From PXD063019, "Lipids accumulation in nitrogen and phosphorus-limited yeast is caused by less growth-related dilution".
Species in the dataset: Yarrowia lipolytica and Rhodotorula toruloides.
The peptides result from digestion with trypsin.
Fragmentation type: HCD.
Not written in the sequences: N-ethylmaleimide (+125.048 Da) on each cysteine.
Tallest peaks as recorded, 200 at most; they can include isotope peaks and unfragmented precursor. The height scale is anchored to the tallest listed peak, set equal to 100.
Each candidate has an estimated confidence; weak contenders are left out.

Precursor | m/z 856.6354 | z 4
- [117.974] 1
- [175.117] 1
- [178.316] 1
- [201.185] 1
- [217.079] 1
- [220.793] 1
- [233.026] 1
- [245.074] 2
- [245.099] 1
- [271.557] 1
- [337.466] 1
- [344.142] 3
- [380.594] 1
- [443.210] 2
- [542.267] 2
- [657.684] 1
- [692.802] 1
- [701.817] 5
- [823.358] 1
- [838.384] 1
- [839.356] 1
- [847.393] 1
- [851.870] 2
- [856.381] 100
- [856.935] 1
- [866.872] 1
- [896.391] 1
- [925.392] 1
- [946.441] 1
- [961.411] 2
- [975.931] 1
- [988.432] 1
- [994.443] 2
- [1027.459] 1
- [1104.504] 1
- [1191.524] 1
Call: DEVVVIGN[+0.9840]HHDAWTFGAGDPNSGTSSMHETVR
Probability correct: 75%
Other candidates: nothing close
Precursor neutral mass: 3422.512 Da
Ions assigned: 175.117 = y1 | 946.441 = y8 | 1104.504 = y10 | 1191.524 = y11 | 701.817 = y13++ | 823.358 = y16++ | 851.870 = y17++ | 925.392 = y18++ | 975.931 = y19++ | 961.411 = y27+++ | 994.443 = y28+++ | 1027.459 = y29+++ | 245.074 = b2 | 344.142 = b3 | 443.210 = b4 | 692.802 = y13-H2O++ | 542.267 = b10-H2O++ | 217.079 = a2